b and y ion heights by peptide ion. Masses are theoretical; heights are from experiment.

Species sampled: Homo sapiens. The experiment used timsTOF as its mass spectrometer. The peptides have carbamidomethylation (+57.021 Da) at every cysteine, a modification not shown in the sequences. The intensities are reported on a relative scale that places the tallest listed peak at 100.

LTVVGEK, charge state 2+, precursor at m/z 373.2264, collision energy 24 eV
276.155 (I=18) [y(2)];
333.177 (I=11) [y(3)];
432.245 (I=71) [y(4)];
531.314 (I=38) [y(5)];
632.361 (I=100) [y(6)]

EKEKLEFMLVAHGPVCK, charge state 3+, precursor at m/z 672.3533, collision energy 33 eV
307.143 (I=50) [y(2)];
349.176 (I=61) [y(6)^2+];
387.187 (I=47) [b(3)];
503.265 (I=77) [y(4)];
515.282 (I=45) [b(4)];
560.286 (I=53) [y(5)];
628.366 (I=51) [b(5)];
694.347 (I=51) [y(12)^2+];
697.345 (I=49) [y(6)];
750.889 (I=100) [y(13)^2+];
768.382 (I=42) [y(7)];
805.424 (I=52) [b(14)^2+];
814.936 (I=73) [y(14)^2+];
867.451 (I=48) [y(8)];
879.458 (I=49) [y(15)^2+];
934.974 (I=47) [b(16)^2+];
980.535 (I=32) [y(9)];
1148.602 (I=21) [b(9)];
1318.708 (I=13) [b(11)];
1455.766 (I=36) [b(12)]

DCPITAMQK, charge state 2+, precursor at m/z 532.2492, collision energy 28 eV
406.212 (I=53) [y(3)];
477.249 (I=36) [y(4)];
578.297 (I=42) [y(5)];
587.249 (I=39) [b(5)];
691.381 (I=75) [y(6)];
788.433 (I=100) [y(7)];
789.327 (I=30) [b(7)]

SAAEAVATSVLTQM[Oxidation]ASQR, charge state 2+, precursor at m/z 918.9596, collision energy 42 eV
230.114 (I=8) [b(3)];
303.178 (I=19) [y(2)];
359.156 (I=44) [b(4)];
390.210 (I=43) [y(3)];
430.193 (I=84) [b(5)];
461.247 (I=32) [y(4)];
529.262 (I=88) [b(6)];
600.299 (I=68) [b(7)];
608.282 (I=47) [y(5)];
701.346 (I=40) [b(8)];
736.341 (I=31) [y(6)];
788.378 (I=18) [b(9)];
837.388 (I=73) [y(7)];
887.447 (I=14) [b(10)];
950.472 (I=100) [y(8)];
1000.531 (I=12) [b(11)];
1049.541 (I=44) [y(9)];
1101.579 (I=12) [b(12)];
1136.573 (I=64) [y(10)];
1229.637 (I=4) [b(13)];
1237.620 (I=69) [y(11)];
1308.658 (I=51) [y(12)];
1376.673 (I=2) [b(14)];
1407.726 (I=20) [y(13)];
1447.710 (I=8) [b(15)];
1478.763 (I=6) [y(14)];
1534.742 (I=3) [b(16)];
1607.806 (I=2) [y(15)]

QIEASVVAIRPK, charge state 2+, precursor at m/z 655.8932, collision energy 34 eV
400.267 (I=52) [y(3)];
513.351 (I=92) [y(4)];
584.388 (I=79) [y(5)];
683.456 (I=81) [y(6)];
782.525 (I=88) [y(7)];
869.557 (I=100) [y(8)];
940.594 (I=63) [y(9)];
1069.636 (I=42) [y(10)]

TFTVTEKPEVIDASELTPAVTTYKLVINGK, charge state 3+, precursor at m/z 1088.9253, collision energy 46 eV
318.177 (I=83) [y(3)];
618.372 (I=80) [y(11)^2+];
702.417 (I=68) [y(13)^2+];
759.888 (I=15) [b(14)^2+];
824.409 (I=39) [b(15)^2+];
880.951 (I=100) [b(16)^2+];
931.475 (I=58) [b(17)^2+];
1229.676 (I=60) [y(23)^2+];
1245.672 (I=58) [b(11)];
1293.723 (I=58) [y(24)^2+];
1403.826 (I=17) [y(13)];
1408.768 (I=16) [y(26)^2+]